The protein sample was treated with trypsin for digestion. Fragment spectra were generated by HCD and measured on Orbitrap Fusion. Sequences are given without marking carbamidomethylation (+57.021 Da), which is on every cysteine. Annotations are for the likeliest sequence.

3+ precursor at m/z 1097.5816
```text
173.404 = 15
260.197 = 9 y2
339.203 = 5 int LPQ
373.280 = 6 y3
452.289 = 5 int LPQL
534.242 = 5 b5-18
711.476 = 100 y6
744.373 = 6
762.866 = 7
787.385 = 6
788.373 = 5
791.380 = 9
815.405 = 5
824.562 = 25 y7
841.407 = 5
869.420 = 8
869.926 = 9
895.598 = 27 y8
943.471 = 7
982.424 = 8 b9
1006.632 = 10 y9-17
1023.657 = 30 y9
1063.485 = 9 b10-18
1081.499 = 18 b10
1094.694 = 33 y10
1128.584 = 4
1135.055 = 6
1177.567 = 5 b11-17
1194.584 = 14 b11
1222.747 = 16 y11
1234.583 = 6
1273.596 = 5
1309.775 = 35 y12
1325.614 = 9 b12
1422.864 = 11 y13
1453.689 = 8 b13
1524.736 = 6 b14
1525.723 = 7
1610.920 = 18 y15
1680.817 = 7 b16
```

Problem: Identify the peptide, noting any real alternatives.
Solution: AMTTFSSQQVLMQAGVGMLSQAQALPQLILK
Posterior probability: 0.99

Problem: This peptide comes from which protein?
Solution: Flagellin (hag, A0A0D8FYD3), residues 244 to 274.

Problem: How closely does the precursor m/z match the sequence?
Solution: The calculated value is m/z 1097.5818, and the resulting error is -0.2 ppm.

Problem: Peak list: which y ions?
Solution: y2, y3, y6, y7, y8, y9, y10, y11, y12, y13 and y15.